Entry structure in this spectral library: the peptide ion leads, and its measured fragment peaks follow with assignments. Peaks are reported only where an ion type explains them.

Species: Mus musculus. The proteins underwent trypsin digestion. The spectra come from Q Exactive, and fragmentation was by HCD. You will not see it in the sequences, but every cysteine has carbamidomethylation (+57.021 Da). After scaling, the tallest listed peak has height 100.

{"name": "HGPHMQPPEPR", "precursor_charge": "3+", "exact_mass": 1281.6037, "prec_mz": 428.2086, "peak_list": [[101.072, 34, "imm. Q"], [102.056, 5, "imm. E"], [104.053, 62, "imm. M"], [110.072, 64, "imm. H"], [175.119, 10, "y1"], [195.087, 5, "b2"], [207.124, 7, "int. PH-CO"], [215.103, 23, "b4^2+"], [227.102, 7, "int. PE"], [235.119, 7, "int. PH"], [255.145, 17, "y2-NH3"], [260.107, 4, "int. MQ"], [272.171, 87, "y2"], [274.129, 5, "b3-H2O"], [280.625, 8, "b5^2+"], [292.139, 6, "b3"], [298.164, 42, "y5^2+"], [324.156, 15, "int. PPE"], [344.653, 57, "b6^2+"], [353.186, 7, "y6-H2O^2+"], [384.667, 5, "b7-NH3^2+"], [423.182, 5, "int. GPHM"], [498.267, 47, "y4"], [560.238, 36, "b5"], [595.320, 100, "y5"], [688.295, 27, "b6"], [706.346, 6, "y6-NH3"]]}
Match probability: 0.99

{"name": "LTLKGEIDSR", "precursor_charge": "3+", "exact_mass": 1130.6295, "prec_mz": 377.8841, "peak_list": [[158.093, 4, "y1-NH3"], [175.119, 11, "y1"], [187.144, 73, "a2"], [197.129, 7, "b2-H2O"], [215.139, 17, "b2"], [242.186, 7, "int. LK"], [245.124, 4, "y2-NH3"], [262.151, 100, "y2"], [315.166, 2, "int. KGE"], [343.233, 2, "int. TLK"], [393.708, 2, "y7-H2O^2+"], [394.202, 7, "y7-NH3^2+"], [400.256, 2, "int. TLKG"], [402.714, 46, "y7^2+"], [428.249, 4, "int. LKGE"], [459.254, 12, "y8^2+"], [472.251, 7, "y4-H2O"], [490.260, 12, "y4"], [500.772, 2, "y9-H2O^2+"], [509.780, 19, "y9^2+"], [614.386, 1, "a6"], [619.303, 7, "y5"], [642.380, 5, "b6"], [658.312, 2, "y6-H2O"], [659.305, 2, "y6-NH3"], [676.326, 83, "y6"], [804.419, 27, "y7"]]}
Match probability: 0.99